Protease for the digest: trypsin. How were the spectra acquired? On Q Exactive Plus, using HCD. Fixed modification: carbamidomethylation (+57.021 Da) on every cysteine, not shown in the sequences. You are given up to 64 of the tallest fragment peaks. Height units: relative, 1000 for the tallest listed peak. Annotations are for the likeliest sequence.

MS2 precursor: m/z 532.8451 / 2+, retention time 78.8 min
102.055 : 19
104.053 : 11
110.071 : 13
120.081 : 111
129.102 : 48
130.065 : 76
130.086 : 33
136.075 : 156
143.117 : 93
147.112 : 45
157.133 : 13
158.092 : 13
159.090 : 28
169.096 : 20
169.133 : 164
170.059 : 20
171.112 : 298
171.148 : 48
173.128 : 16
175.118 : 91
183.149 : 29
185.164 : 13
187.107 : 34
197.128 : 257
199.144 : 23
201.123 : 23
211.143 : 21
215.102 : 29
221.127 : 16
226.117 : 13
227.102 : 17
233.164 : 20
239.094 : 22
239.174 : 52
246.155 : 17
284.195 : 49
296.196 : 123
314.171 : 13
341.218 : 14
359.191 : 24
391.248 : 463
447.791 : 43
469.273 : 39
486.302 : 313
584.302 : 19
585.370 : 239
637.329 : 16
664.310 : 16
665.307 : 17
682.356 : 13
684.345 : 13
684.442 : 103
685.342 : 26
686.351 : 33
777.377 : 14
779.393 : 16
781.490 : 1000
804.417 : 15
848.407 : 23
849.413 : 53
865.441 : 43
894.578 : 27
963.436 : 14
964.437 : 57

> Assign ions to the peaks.
y(1) +R: 175.118
y(4) +PTI: 486.302
y(5) +V: 585.370
y(6) +V: 684.442
y(7) +P: 781.490
y(7)^2: 391.248
y(8) +I: 894.578
y(8)^2: 447.791
b(2) +VA: 171.112
b(3) +I: 284.195
y(1)-17: 158.092
y(4)-17: 469.273
a(2): 143.117
int. PV-28: 169.133
int. VV-28: 171.148
int. IP-28: 183.149
int. PV: 197.128
int. VV: 199.144
int. IP: 211.143
int. PVV: 296.196

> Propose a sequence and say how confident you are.
VAIPVVPTIR
Certainty: very high, 99%

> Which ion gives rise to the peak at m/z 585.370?
Peak at m/z 585.370, assigned y(5): the last 5 residues (VPTIR), charge 1+.